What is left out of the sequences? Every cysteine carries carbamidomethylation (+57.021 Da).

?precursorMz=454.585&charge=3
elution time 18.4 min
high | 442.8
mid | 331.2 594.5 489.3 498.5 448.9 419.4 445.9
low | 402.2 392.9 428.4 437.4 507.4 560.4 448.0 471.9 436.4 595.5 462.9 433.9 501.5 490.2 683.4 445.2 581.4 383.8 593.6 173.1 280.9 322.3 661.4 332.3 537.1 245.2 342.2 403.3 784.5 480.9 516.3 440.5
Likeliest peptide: EQKTTLTASAGVR
Probability correct: 99%
Other contenders: nothing close
PTMs: none
Formula: C56H100N18O21
Share of listed intensity explained: 44%
Backbone bonds with an ion: 6 of 12
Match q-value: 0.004
Measured neutral mass: 1360.733 Da
Peptide ends: one end was not made by the enzyme
Residues the ladder does not order: E1-L6, G11-V12
Annotation: 245.2 y5^2+, 280.9 y6^2+, 331.2 y3 or y7^2+, 392.9 b7-H2O^2+, 402.2 y4, 403.3 y4 M+1, 428.4 b8-H2O^2+, 437.4 b8^2+, 448.9 prec-H2O^3+, 480.9 b9^2+, 489.3 y5, 490.2 y5 M+1, 507.4 b10-H2O^2+, 516.3 b10^2+, 560.4 y6, 594.5 b12^2+, 661.4 y7, 683.4 b6-H2O, 784.5 b7-H2O

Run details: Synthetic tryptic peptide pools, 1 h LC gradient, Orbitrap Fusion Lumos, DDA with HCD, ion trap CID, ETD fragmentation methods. Sample conditions: run type: standard; material: synthetic tryptic peptide pool. Fragmentation mode: CID. Fragment m/z values are accurate only to about 0.5. These are synthetic peptides, not a digest.